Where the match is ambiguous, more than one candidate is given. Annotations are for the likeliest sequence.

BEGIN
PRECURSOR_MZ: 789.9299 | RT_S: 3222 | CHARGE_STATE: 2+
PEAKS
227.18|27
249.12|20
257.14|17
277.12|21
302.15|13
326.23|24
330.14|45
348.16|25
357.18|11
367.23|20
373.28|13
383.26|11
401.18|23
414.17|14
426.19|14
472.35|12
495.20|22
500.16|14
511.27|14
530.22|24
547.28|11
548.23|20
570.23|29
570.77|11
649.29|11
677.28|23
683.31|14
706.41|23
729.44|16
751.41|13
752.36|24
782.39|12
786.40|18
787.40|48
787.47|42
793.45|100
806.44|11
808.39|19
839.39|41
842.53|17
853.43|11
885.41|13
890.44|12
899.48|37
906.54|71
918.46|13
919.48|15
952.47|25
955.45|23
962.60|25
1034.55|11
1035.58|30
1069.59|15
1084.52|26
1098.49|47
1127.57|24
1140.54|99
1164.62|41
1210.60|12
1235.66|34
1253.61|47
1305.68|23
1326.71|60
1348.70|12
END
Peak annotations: 752.36 y6, 839.39 y7 +S, 952.47 y8 +I, 1140.54 y10 +GM, 570.77 y10++, 1253.61 y11 +I, 227.18 b2 +LI
Candidates, best first:
1) LIVIGMISQYQGEK (high)
Mods: none
Molecular formula: C71H119N17O21S
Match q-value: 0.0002
Precursor neutral mass: 1577.845 Da
Order not shown by the fragments: G5-M6, Q9-K14

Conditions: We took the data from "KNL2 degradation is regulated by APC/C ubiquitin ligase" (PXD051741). The sample comes from Arabidopsis thaliana. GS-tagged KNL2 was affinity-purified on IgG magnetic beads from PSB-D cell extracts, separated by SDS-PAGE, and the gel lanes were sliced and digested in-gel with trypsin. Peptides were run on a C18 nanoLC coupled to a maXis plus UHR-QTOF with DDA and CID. Sample details: extract: IgG bead affinity purification, in-gel tryptic digest. Enzymatic digestion was performed using trypsin. Spectra were acquired on maXis.